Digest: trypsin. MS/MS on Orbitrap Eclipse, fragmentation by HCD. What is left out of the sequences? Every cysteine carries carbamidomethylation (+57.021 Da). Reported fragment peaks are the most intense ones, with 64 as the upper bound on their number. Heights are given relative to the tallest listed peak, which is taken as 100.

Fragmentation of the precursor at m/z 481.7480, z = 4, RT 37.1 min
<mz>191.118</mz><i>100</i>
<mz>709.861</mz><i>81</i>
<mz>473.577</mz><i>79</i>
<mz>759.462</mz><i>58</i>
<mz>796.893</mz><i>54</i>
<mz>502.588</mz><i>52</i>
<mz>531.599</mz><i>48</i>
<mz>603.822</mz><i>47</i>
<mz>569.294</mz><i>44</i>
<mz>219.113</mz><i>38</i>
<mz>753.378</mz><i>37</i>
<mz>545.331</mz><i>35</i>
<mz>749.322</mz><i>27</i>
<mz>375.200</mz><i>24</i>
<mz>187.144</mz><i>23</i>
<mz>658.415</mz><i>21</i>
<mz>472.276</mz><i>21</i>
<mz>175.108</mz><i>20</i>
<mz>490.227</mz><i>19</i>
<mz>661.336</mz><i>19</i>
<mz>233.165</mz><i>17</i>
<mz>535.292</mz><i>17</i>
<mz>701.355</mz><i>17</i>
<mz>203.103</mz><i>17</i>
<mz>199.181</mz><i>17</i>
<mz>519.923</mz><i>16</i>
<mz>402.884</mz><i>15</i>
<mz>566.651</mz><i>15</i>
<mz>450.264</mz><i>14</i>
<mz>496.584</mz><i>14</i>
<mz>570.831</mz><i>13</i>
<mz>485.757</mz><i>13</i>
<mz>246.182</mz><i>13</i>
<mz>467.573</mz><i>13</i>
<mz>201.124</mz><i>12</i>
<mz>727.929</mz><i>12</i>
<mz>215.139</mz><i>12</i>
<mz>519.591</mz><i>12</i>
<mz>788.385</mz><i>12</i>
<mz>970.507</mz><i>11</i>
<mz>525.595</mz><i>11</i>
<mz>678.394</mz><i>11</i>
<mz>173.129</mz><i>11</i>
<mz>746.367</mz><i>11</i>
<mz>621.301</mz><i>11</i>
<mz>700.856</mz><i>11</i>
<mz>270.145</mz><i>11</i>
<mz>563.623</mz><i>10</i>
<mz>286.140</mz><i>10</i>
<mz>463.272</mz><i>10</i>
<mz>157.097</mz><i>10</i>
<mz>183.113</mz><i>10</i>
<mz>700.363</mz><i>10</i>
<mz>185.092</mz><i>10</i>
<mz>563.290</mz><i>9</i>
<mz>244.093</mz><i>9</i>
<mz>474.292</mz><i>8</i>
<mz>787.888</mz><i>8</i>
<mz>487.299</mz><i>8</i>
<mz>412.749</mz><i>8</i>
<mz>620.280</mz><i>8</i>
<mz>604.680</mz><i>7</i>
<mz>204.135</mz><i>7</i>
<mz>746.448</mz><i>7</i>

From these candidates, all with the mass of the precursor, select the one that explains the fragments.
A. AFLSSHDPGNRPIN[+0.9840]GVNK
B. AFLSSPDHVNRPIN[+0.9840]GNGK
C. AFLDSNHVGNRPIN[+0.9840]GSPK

The answer is B. Matched b and y ion counts: 9 for A, 18 for B and 4 for C.

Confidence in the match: 95%
Annotation: 157.097 -> int(SP-CO), 173.129 -> int(LS-CO), 183.113 -> int(LS-H2O), 185.092 -> int(SP), 191.118 -> a2, 201.124 -> int(LS), 204.135 -> y2, 219.113 -> b2, 286.140 -> int(IN[+0.9840]G), 375.200 -> y4, 402.884 -> y11+++, 473.577 -> y13+++, 485.757 -> y9++, 490.227 -> y5, 502.588 -> y14+++, 531.599 -> y15+++, 535.292 -> y10++, 569.294 -> y16+++, 603.822 -> y11++, 661.336 -> b12++, 700.363 -> y7, 700.856 -> y13-H2O++, 701.355 -> y13-NH3++, 709.861 -> y13++, 753.378 -> y14++, 787.888 -> y15-H2O++, 788.385 -> y15-NH3++, 796.893 -> y15++, 970.507 -> y9